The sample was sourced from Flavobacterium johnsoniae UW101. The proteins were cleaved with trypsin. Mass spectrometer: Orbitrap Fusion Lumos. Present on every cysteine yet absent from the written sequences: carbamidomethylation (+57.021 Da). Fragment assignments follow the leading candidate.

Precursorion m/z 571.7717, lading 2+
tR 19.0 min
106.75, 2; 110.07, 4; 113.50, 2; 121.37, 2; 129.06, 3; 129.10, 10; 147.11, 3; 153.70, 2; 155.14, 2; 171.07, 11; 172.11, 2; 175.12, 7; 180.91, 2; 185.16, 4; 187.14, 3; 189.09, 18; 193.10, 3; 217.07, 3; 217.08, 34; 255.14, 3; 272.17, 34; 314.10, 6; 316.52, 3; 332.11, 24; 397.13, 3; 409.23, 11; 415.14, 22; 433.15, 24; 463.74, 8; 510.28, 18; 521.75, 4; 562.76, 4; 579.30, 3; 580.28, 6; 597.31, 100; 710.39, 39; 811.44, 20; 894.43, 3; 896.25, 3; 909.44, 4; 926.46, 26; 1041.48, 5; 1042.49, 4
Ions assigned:
175.12 y1
272.17 y2
409.23 y3
510.28 y4
597.31 y5
710.39 y6
811.44 y7
926.46 y8
463.74 y8 2+
217.08 b2
332.11 b3
433.15 b4
255.14 y2-NH3
579.30 y5-H2O
580.28 y5-NH3
909.44 y8-NH3
314.10 b3-H2O
415.14 b4-H2O
189.09 a2
562.76 p-H2O 2+
110.07 H immonium
Rank 1: TDDTISTHPR
Confidence in the match: secure, 99%
Mods: none
Elemental formula: C46H75N15O19
Theoretical neutral mass: 1141.5364 Da
Matched intensity: 84%
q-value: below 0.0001
Protein match: Uridine kinase (Fjoh_0011, A5FP18)
Protein positions: 92-101
Measured neutral mass: 1141.529 Da
Order not shown by the fragments: T1-D2